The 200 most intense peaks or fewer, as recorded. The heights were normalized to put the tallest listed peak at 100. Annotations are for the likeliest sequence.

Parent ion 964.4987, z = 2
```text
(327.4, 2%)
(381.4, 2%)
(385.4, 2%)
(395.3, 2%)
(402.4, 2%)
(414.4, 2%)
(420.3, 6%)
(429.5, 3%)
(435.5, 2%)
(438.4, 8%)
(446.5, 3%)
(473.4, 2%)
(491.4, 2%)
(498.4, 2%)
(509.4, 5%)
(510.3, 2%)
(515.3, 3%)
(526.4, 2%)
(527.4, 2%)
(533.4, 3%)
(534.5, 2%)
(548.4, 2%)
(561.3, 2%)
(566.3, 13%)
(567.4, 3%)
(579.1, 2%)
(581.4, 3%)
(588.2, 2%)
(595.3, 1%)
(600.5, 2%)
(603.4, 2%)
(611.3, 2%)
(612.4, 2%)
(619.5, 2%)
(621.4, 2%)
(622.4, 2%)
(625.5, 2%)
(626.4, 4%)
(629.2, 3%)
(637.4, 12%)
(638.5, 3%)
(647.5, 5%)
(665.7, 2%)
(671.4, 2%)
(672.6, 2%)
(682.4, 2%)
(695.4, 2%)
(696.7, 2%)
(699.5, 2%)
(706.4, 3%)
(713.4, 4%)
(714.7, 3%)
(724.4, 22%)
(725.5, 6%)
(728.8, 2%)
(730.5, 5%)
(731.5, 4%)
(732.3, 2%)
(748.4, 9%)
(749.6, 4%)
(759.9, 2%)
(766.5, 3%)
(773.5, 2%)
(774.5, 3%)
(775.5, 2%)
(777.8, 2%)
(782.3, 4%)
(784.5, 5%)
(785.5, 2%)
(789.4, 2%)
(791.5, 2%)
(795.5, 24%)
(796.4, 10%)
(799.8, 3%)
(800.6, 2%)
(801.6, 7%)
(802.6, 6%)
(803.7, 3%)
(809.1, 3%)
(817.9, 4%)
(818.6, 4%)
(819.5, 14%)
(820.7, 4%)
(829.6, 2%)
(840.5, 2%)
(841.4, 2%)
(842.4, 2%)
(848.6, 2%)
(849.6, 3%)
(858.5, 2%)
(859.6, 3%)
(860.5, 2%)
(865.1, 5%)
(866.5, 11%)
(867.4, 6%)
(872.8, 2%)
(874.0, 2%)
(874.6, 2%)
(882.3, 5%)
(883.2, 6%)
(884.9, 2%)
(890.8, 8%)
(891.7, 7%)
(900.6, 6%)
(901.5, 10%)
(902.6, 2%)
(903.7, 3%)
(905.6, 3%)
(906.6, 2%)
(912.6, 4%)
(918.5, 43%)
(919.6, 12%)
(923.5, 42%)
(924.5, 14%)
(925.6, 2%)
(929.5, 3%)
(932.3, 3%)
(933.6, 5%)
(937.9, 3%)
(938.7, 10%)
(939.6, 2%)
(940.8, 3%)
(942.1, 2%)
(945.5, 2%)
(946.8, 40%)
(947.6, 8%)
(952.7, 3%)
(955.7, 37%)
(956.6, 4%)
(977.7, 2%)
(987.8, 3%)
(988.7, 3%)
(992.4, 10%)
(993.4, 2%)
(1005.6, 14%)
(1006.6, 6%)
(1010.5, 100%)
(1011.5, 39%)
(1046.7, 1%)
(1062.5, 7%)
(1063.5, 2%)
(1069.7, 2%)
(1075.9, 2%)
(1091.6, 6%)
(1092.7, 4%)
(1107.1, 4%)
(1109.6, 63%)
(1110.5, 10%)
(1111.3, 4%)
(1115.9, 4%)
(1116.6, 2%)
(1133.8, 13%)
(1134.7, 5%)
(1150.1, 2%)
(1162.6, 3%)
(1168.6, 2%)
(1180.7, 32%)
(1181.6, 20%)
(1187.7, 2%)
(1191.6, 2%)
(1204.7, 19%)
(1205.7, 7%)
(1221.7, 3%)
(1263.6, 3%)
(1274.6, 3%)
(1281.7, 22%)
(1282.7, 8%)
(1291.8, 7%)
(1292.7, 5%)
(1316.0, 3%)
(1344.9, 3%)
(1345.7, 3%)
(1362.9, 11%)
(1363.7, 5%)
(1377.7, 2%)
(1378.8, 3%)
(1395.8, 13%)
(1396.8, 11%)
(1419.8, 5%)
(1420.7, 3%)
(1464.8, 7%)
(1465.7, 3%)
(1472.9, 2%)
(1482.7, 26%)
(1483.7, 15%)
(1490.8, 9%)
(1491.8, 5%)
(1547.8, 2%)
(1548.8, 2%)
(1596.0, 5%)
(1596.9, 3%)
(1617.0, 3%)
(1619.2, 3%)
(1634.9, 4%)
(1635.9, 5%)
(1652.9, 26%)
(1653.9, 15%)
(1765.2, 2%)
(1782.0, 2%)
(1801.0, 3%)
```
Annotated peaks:
ion	m/z
y4	438.4
y5 +A	509.4
y6 +G	566.3
y7 +A	637.4
y8 +S	724.4
y9 +A	795.5
y10 +A	866.5
y11 +G	923.5
y12 +S	1010.5
y13 +V	1109.6
y14 +A	1180.7
y15 +T	1281.7
y16 +N	1395.8
y17 +S	1482.7
y19 +GL	1652.9
b5	533.4
b6 +N	647.5
b7 +T	748.4
b8 +A	819.5
b9 +V	918.5
b10 +S	1005.6
b12 +GA	1133.8
b13 +A	1204.7
b14 +S	1291.8
b15 +A	1362.9
b16 +G	1419.8
b17 +A	1490.8
b18 +G	1547.8
b20 +SF	1782.0
y5-18	491.4
y6-18	548.4
y8-18	706.4
y11-18	905.6
y12-18	992.4
y13-18	1091.6
y14-18	1162.6
y17-18	1464.8
b5-18	515.3
b7-18	730.5
b9-18	900.6
b9-17	901.5
parent-18^2	955.7
y5 13C	510.3
y6 13C	567.4
y7 13C	638.5
y8 13C	725.5
y9 13C	796.4
b8 13C	820.7
y10 13C	867.4
b9-17 13C	902.6
b9 13C	919.6
y11 13C	924.5
y12-18 13C	993.4
b10 13C	1006.6
y12 13C	1011.5
y13-18 13C	1092.7
y13 13C	1110.5
b12 13C	1134.7
y14 13C	1181.6
b13 13C	1205.7
y15 13C	1282.7
b14 13C	1292.7
b15 13C	1363.7
y16 13C	1396.8
b16 13C	1420.7
y17 13C	1483.7
b17 13C	1491.8
b18 13C	1548.8
y19 13C	1653.9
Proposed peptide: FKGLSNTAVSGAASAGAGSFK
ID confidence: confident, 99%
PTMs: none
Intensity explained: 68%
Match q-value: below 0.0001
Precursor neutral mass: 1926.983 Da

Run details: The study covers Bathymodiolus thermophilus and Bathymodiolus azoricus. The proteins had been digested by trypsin. The fragment scans are low resolution (about ±0.5 m/z).